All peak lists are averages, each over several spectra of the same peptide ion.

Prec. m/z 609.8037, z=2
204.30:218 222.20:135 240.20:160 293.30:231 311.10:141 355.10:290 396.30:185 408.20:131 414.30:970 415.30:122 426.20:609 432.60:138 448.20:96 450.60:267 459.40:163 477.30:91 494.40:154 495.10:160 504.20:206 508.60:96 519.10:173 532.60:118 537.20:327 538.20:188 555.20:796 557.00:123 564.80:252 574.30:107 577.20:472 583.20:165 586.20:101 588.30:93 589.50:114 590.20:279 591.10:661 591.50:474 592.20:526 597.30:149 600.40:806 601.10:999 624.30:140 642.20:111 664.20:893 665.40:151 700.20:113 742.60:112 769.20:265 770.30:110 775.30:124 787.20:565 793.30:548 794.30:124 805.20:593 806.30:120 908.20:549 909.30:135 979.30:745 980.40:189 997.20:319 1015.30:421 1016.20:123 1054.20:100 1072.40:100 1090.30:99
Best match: Q[Gln->pyro-Glu]KADESYPIGK
ID confidence: secure, 99%
Other candidates: none
Modifications: cyclisation to pyroglutamate on Q1 | Chemical formula: C54H83N13O19 | Calculated mass: 1217.5928 Da | Protein match: Pyruvate carboxylase (pyr1, Q9UUE1) | Residues: 74-84 | Organism: Schizosaccharomyces pombe
Matched peaks: 311.10 [b3], 414.30 [y4], 415.30 [y4 13C], 426.20 [b4], 555.20 [b5], 577.20 [y5], 600.40 [parent-18(2+)], 642.20 [b6], 664.20 [y6], 775.30 [y7-18], 787.20 [b7-18], 793.30 [y7], 794.30 [y7 13C], 805.20 [b7], 806.30 [b7 13C], 908.20 [y8], 909.30 [y8 13C], 979.30 [y9], 980.40 [y9 13C], 1015.30 [b9], 1016.20 [b9 13C], 1072.40 [b10]

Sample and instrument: The analysed material came from Schizosaccharomyces pombe. How were the ions fragmented? By CID. Expect fragment mass errors of up to 0.5 m/z.